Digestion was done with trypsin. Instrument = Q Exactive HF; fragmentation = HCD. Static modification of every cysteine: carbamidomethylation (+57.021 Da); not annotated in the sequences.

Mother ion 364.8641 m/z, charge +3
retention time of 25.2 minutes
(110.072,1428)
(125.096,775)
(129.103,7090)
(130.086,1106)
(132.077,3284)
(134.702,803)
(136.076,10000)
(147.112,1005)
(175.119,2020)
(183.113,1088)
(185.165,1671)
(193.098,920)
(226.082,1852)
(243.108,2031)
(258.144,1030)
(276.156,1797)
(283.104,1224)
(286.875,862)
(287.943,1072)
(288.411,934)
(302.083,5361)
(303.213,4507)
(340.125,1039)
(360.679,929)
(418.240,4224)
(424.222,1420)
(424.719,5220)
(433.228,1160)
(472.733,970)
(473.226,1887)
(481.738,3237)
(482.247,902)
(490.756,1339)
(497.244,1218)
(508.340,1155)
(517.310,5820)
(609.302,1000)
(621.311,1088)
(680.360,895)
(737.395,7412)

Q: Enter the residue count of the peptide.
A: 9 residues long.

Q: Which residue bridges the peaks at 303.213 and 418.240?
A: Delta = 115.027; match: aspartate (D) (residue mass 115.027).

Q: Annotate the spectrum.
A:
y1 +K	147.112
y2 +R	303.213
y3 +D	418.240
y4 +V	517.310
y5 +Y	680.360
y6 +G	737.395
y7^2 +Q	433.228
y1-H2O	129.103
y1-NH3	130.086
y7-H2O^2	424.222
y7-NH3^2	424.719
y8-NH3^2	481.738
int NQ	243.108
immonium Y	136.076

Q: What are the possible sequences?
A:
  LNQGYVDRK 0.99

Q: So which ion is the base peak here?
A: The ion observed at m/z 136.076 is immonium Y. It represents the immonium ion of tyrosine.

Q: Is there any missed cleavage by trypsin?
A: 1, on the C-terminal side of R8.

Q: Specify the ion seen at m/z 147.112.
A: mz=147.112; ion=y1; description=the last residue (K), charge 1+

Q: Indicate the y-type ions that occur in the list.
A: y1, y2, y3, y4, y5, y6 and y7.